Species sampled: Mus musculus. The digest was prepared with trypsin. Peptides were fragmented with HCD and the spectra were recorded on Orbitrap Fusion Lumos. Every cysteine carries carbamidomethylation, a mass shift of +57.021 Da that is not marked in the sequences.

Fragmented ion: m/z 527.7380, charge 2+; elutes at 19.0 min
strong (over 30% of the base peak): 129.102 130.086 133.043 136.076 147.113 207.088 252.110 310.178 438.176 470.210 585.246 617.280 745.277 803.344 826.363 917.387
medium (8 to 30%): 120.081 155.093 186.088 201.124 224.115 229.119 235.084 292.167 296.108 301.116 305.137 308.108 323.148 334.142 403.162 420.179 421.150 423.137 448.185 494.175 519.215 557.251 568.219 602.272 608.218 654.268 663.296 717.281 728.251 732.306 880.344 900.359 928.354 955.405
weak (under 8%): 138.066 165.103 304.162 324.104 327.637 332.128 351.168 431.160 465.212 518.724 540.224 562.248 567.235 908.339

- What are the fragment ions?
  304.16	y2
562.25	y4
663.30	y5
826.36	y6
955.41	y7
229.12	b2
323.15	y5-H2O++
201.12	a2
136.08	imm Y

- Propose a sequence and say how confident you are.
  VEYTEEER - 99%
Probably co-isolated: HNADFCYK [z=2] - y1 147.11, b2 252.11, y2 310.18, b4 438.18, y3 470.21, b5 585.25, y4 617.28, y5 732.31, b6 745.28, y6 803.34, b7 908.34, y7 917.39